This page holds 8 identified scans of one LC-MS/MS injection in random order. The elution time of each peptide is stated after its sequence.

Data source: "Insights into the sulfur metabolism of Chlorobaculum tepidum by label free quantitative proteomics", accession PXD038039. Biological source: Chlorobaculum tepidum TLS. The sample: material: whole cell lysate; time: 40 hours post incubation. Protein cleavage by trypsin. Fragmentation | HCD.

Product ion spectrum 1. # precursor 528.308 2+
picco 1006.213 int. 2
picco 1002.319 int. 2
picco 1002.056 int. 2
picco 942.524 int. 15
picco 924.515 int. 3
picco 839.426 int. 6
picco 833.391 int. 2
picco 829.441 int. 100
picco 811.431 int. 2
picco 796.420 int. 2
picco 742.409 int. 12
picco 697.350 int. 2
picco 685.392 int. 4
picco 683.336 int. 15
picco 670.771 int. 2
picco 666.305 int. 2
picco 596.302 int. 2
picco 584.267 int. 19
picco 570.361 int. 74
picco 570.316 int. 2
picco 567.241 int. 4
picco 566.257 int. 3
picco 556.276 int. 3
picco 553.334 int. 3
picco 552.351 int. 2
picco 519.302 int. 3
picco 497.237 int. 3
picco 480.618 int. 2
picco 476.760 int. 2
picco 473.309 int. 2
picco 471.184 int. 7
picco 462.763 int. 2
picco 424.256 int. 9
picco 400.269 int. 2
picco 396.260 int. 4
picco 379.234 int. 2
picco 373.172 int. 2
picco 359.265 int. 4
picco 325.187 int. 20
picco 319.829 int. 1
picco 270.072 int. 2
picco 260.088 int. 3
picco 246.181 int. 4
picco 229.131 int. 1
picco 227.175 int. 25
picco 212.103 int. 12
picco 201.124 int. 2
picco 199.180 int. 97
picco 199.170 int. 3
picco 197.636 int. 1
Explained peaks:
mz,ion
246.181,y2 +VK
359.265,y3 +L
473.309,y4 +N
570.361,y5 +P
685.392,y6 +D
742.409,y7 +G
829.441,y8 +S
942.524,y9 +L
227.175,b2 +LL
697.350,b7
553.334,y5-NH3
811.431,y8-H2O
924.515,y9-H2O
462.763,y9-H2O++
199.180,a2
519.302,precursor-H2O++
201.124,int LS
212.103,int PN
260.088,int SGD
325.187,int PNL
373.172,int LSGD
424.256,int PNLV
Best match: LLSGDPNLVK (very strong)
Retention time: 85.6 min

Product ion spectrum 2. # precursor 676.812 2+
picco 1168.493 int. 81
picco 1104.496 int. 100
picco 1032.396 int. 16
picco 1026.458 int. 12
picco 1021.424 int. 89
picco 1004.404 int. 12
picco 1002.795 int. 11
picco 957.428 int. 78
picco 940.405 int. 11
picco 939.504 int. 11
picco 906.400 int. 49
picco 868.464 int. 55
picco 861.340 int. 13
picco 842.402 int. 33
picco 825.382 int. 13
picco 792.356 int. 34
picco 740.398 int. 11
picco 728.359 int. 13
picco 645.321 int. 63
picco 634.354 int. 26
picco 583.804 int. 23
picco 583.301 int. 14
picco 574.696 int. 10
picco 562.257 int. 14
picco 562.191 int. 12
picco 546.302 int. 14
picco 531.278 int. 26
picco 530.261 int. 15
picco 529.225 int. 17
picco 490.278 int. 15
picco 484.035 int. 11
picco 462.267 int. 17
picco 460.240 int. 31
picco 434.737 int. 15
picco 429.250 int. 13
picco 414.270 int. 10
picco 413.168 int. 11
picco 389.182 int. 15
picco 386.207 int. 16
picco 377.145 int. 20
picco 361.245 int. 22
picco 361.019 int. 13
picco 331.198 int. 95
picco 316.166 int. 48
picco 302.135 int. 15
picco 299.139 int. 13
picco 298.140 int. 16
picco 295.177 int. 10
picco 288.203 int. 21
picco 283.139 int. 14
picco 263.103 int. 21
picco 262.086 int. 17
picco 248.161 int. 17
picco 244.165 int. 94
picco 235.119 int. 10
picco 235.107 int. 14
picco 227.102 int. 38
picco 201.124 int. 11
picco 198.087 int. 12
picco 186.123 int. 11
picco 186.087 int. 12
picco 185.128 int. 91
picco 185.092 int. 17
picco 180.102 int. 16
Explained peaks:
mz,ion
244.165,y2 +PK
331.198,y3 +S
460.240,y4 +E
531.278,y5 +A
645.321,y6 +N
792.356,y7 +M(ox)
906.400,y8 +N
1021.424,y9 +D
1168.493,y10 +F
185.128,b2 +AI
728.359,y7-CH4SO
842.402,y8-CH4SO
957.428,y9-CH4SO
1104.496,y10-CH4SO
377.145,int FDN
Best match: AIFDNM(ox)NAESPK (very strong)
Retention time: 72.2 min

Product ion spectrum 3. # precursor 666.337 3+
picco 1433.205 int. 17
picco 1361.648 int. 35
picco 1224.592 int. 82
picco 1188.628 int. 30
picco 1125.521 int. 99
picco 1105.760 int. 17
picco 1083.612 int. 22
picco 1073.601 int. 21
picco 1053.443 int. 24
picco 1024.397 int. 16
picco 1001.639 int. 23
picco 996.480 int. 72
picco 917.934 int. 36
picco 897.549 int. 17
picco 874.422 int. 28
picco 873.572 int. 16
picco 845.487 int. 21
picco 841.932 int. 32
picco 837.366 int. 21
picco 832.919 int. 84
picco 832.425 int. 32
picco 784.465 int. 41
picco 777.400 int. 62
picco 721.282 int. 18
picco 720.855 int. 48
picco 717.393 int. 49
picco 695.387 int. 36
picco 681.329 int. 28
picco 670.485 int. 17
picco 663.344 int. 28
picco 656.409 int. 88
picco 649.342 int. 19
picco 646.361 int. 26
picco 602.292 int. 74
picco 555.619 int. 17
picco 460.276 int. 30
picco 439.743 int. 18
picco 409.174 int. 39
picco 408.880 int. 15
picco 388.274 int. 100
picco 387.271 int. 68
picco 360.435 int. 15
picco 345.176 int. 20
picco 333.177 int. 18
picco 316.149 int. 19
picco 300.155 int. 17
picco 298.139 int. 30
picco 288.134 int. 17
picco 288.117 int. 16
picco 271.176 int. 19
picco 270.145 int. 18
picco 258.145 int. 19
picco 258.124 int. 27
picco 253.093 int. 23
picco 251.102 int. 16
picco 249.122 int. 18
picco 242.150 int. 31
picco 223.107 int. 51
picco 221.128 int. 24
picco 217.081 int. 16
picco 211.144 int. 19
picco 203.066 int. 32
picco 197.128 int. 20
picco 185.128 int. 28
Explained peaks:
mz,ion
460.276,y4
646.361,y5 +W
717.393,y6 +A
845.487,y7 +K
1073.601,y9 +EV
1188.628,y10 +D
663.344,y11++ +H
720.855,y12++ +D
777.400,y13++ +I
203.066,b2 +DS
316.149,b3 +I
1053.443,b9
258.145,y2-H2O
832.425,y14-H2O++
832.919,y14-NH3++
298.139,b3-H2O
Best match: DSIQIDHDEVKAWIAEK (very strong)
Looks chimeric with: YSGTEVHVEGEDYLIMR (3+, m/z 666.65): b2 251.102, b4 409.174, y5 695.387, y8 996.480, y9 1125.521, y10 1224.592, y11 1361.648
Retention time: 115.6 min

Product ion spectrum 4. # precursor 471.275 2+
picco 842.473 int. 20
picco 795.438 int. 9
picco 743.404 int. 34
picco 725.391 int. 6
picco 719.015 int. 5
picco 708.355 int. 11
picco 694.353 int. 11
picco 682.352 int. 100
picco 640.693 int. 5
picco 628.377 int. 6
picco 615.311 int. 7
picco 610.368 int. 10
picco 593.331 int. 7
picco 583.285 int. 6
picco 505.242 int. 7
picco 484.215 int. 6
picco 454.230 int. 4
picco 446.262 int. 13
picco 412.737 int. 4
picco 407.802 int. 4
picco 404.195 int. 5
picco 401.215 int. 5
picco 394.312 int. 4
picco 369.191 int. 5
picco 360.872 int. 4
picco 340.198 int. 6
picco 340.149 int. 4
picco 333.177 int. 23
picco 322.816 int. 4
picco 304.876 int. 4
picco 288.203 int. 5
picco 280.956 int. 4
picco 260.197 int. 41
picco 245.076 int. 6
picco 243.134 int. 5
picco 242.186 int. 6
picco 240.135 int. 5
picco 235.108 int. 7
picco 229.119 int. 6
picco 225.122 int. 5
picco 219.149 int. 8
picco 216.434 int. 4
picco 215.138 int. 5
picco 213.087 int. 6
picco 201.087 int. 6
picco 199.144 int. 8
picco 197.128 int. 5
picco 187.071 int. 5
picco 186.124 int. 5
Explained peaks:
mz,ion
260.197,y2 +IK
213.087,b2 +(pyro)-QT
369.191,b3 +R
682.352,b6 +EAL
795.438,b7 +I
242.186,y2-H2O
Best match: (pyro)-QTREALIK (strong)
Looks chimeric with: M(ox)KQTAEDFLGEK (3+, m/z 471.56): y3 333.177, b3 404.195, y4 446.262, b4 505.242, y5 593.331, y6 708.355
Retention time: 75.7 min

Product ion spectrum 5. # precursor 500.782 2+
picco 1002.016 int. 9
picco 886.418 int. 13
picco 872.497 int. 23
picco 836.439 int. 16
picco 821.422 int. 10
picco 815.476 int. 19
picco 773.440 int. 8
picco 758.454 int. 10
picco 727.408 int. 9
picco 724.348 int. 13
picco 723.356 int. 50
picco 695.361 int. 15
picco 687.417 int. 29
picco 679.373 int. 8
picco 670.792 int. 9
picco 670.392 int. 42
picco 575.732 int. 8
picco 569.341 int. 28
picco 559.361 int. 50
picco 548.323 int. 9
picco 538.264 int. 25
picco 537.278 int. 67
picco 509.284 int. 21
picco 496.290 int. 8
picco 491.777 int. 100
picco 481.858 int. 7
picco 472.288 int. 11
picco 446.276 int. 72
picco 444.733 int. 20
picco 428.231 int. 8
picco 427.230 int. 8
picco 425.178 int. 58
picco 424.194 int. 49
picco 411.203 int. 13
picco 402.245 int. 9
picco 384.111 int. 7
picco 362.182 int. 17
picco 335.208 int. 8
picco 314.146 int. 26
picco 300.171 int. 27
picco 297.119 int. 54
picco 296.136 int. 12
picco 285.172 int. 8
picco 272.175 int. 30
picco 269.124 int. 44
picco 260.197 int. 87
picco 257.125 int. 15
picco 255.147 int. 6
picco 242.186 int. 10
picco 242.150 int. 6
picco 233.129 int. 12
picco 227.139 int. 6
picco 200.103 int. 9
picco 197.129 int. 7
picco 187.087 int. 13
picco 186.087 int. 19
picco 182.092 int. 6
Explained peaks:
mz,ion
260.197,y2 +LK
446.276,y3 +W
559.361,y4 +I
687.417,y5 +Q
758.454,y6 +A
815.476,y7 +G
872.497,y8 +G
186.087,b2 +QG
314.146,b4 +GA
242.186,y2-H2O
670.392,y5-NH3
296.136,b4-H2O
297.119,b4-NH3
424.194,b5-H2O
425.178,b5-NH3
537.278,b6-H2O
538.264,b6-NH3
723.356,b7-H2O
836.439,b8-H2O
491.777,precursor-H2O++
200.103,int AQ
242.150,int QI
257.125,int GAQ
272.175,int IW-CO
300.171,int IW
428.231,int QIW
Best match: QGGAQIWLK (very strong)
Retention time: 89.7 min

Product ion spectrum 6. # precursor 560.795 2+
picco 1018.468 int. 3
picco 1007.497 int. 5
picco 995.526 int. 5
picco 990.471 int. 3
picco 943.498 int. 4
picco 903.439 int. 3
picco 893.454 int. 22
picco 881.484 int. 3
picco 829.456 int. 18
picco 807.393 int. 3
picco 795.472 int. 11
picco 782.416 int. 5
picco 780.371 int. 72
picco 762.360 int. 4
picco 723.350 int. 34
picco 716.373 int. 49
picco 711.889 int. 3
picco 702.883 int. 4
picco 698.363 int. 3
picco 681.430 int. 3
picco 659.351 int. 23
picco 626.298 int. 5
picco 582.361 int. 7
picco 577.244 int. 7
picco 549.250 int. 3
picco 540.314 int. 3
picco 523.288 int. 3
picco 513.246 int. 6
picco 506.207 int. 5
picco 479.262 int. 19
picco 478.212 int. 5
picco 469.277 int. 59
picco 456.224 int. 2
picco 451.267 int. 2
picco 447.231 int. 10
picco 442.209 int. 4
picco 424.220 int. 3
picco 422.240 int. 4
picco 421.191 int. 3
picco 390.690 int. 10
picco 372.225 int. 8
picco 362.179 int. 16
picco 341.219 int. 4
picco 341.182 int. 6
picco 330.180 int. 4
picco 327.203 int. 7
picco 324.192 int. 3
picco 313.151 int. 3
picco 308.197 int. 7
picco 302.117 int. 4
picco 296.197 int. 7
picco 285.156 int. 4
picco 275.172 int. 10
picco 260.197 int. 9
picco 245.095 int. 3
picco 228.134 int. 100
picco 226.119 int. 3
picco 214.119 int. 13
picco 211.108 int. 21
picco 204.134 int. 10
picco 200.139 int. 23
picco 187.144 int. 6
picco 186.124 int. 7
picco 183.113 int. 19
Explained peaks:
mz,ion
204.134,y2 +GK
275.172,y3 +A
422.240,y4 +F
479.262,y5 +G
626.298,y6 +M(ox)
723.350,y7 +P
362.179,y7++
780.371,y8 +G
390.690,y8++
893.454,y9 +I
447.231,y9++
1007.497,y10 +N
228.134,b2 +LN
341.219,b3 +I
186.124,y2-H2O
659.351,y7-CH4SO
330.180,y7-CH4SO++
716.373,y8-CH4SO
829.456,y9-CH4SO
943.498,y10-CH4SO
990.471,y10-NH3
211.108,b2-NH3
324.192,b3-NH3
782.416,b8-CH4SO
200.139,a2
245.095,int PM(ox)
285.156,int NIG
302.117,int GPM(ox)
577.244,int PM(ox)GFAG
Best match: LNIGPM(ox)GFAGK (very strong)
Looks chimeric with: GGVINVIPPQK (2+, m/z 561.34): b3 214.119, b4 327.203, y3 372.225, y4 469.277, b6 540.314, y5 582.361, y6 681.430, y7 795.472
Retention time: 94.7 min

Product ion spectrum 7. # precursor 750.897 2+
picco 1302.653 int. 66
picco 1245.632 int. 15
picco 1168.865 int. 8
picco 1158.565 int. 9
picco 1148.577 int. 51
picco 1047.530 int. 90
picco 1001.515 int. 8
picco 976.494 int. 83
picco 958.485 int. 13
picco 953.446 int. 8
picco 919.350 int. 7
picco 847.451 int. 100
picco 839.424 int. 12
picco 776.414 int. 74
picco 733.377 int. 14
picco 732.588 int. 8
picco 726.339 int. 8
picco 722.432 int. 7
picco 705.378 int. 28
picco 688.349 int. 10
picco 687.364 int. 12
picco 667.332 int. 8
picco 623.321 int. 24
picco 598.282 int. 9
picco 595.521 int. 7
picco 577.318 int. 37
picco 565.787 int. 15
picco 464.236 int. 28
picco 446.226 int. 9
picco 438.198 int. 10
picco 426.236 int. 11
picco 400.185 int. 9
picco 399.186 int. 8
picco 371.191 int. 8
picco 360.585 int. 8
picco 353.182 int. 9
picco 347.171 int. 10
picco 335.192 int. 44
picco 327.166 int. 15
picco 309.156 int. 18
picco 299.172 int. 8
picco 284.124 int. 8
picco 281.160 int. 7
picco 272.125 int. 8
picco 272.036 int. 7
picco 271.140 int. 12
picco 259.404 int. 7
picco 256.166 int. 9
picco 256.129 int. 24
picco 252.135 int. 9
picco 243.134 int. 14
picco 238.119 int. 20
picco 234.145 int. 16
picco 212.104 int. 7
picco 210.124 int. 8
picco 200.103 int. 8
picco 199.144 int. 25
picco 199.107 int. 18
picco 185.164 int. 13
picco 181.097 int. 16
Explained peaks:
mz,ion
234.145,y2 +SK
335.192,y3 +T
464.236,y4 +E
577.318,y5 +L
705.378,y6 +Q
776.414,y7 +A
847.451,y8 +A
976.494,y9 +E
1047.530,y10 +A
1148.577,y11 +T
1245.632,y12 +P
623.321,y12++
1302.653,y13 +G
199.144,b2 +VV
256.166,b3 +G
446.226,y4-H2O
687.364,y6-H2O
688.349,y6-NH3
958.485,y9-H2O
565.787,y11-H2O++
181.097,int PT-H2O
199.107,int PT
200.103,int AQ
238.119,int GPT-H2O
243.134,int LE
256.129,int GPT
271.140,int AAQ
272.125,int AEA
327.166,int GPTA
353.182,int QLE-H2O
371.191,int QLE
399.186,int PTAE
400.185,int EAAQ
Best match: VVGPTAEAAQLETSK (very strong)
Retention time: 80.3 min

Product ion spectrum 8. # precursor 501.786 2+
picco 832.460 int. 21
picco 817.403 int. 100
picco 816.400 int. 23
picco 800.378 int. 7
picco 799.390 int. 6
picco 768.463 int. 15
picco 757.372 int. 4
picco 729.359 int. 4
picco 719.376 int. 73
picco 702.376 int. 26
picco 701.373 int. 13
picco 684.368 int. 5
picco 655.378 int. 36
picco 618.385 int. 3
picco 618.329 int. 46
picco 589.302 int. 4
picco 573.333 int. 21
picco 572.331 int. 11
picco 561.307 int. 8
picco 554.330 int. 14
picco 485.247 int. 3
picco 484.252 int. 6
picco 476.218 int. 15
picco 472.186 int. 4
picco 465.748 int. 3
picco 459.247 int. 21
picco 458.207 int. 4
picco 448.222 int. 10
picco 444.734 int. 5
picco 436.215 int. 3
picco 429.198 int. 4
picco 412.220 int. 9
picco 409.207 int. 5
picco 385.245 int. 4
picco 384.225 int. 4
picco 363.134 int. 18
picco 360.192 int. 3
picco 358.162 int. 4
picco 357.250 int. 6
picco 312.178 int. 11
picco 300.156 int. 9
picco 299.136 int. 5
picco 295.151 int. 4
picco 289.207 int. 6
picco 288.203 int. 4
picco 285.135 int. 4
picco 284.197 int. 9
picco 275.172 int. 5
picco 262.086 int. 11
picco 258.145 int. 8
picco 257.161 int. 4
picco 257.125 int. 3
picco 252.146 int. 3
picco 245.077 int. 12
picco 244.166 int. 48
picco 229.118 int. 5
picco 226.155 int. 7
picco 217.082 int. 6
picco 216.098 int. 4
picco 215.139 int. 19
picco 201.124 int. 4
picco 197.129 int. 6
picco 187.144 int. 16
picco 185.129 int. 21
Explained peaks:
mz,ion
244.166,y2 +PK
357.250,y3 +I
561.307,y5 +GM(ox)
618.329,y6 +G
719.376,y7 +T
360.192,y7++
832.460,y8 +I
284.197,b3 +GII
385.245,b4 +T
226.155,y2-H2O
554.330,y6-CH4SO
655.378,y7-CH4SO
768.463,y8-CH4SO
216.098,int TGG
262.086,int GGM(ox)
363.134,int TGGM(ox)
Best match: GIITGGM(ox)IPK (very strong)
Looks chimeric with: AIDEIFHR (2+, m/z 500.76): b2 185.129, b3 300.156, y2 312.178, b4 429.198, y3 459.247, y4 572.331, y5 701.373, y6 816.400
Retention time: 87.6 min